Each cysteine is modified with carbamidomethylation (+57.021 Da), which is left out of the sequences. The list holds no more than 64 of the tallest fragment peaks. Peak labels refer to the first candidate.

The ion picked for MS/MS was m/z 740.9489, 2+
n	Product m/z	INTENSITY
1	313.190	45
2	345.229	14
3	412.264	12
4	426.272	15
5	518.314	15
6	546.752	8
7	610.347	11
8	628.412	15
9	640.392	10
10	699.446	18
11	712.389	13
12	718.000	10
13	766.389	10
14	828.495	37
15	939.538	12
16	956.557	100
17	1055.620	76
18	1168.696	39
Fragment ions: [(345.229, "y3+ +AVR"), (628.412, "y6+ +ALV"), (699.446, "y7+ +A"), (828.495, "y8+ +E"), (956.557, "y9+ +Q"), (1055.620, "y10+ +V"), (1168.696, "y11+ +L"), (313.190, "b3+ +LAQ"), (426.272, "b4+ +L"), (939.538, "y9-NH3+")]
Interpretation: LAQLVQEAALVAVR (0.99)
Calculated mass: 1479.8773 Da | Share of listed intensity explained: 81% | Backbone bonds with an ion: 7 of 13 | Precursor neutral mass: 1479.883 Da

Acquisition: The analysed material came from Arabidopsis thaliana. The enzyme used for digestion was trypsin. Instrument: Q Exactive.